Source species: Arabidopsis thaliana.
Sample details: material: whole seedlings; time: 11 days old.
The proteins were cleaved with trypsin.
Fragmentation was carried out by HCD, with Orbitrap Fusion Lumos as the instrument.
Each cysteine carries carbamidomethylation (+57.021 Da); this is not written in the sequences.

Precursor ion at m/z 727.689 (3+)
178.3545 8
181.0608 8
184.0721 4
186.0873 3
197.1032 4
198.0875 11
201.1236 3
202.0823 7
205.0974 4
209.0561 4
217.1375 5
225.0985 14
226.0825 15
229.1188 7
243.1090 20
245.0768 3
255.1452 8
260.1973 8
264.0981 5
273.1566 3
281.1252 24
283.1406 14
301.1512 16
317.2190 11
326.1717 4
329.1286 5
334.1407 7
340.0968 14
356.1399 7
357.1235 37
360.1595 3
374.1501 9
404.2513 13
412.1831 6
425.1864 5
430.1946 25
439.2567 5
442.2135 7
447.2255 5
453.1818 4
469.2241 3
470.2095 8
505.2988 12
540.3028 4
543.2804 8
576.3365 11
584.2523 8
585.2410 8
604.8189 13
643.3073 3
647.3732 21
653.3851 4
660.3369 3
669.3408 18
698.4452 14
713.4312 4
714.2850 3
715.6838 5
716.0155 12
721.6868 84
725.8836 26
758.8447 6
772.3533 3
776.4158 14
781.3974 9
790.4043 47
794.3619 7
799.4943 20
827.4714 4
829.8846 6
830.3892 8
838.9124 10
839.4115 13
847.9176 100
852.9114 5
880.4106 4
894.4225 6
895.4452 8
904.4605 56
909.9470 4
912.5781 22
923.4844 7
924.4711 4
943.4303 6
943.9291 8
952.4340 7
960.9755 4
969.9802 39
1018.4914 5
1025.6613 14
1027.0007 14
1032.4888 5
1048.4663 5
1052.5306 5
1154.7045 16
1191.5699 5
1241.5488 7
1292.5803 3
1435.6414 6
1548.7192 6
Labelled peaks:
260.1973,y2
317.2190,y3
404.2513,y4
505.2988,y5
576.3365,y6
647.3732,y7
776.4158,y8
923.4844,y9
1052.5306,y10
604.8189,y11^2
669.3408,y12^2
725.8836,y13^2
790.4043,y14^2
847.9176,y15^2
904.4605,y16^2
969.9802,y17^2
1027.0007,y18^2
243.1090,b2
374.1501,b3
660.3369,y12-18^2
781.3974,y14-18^2
838.9124,y15-18^2
839.4115,y15-17^2
960.9755,y17-18^2
1018.4914,y18-17^2
225.0985,b2-18
226.0825,b2-17
356.1399,b3-18
357.1235,b3-17
469.2241,b4-18
470.2095,b4-17
584.2523,b5-18
585.2410,b5-17
714.2850,b6-17
1241.5488,b10-17
758.8447,b12-18^2
794.3619,b13-18^2
829.8846,b14-18^2
880.4106,b15-18^2
952.4340,b17-18^2
721.6868,parent-18^3
201.1236,internal-LD-28
229.1188,internal-LD
245.0768,internal-DE
360.1595,internal-MLD
830.3892,b14-18^2 isotope
Sequences that fit:
1. QNMLDEIEREFEAATSGLK (confidence 0.99)
Chemical formula: C92H149N25O34S | Bonds covered: 17 of 18 | Measured neutral mass: 2180.045 Da | Residues whose order the peaks leave open: L18-K19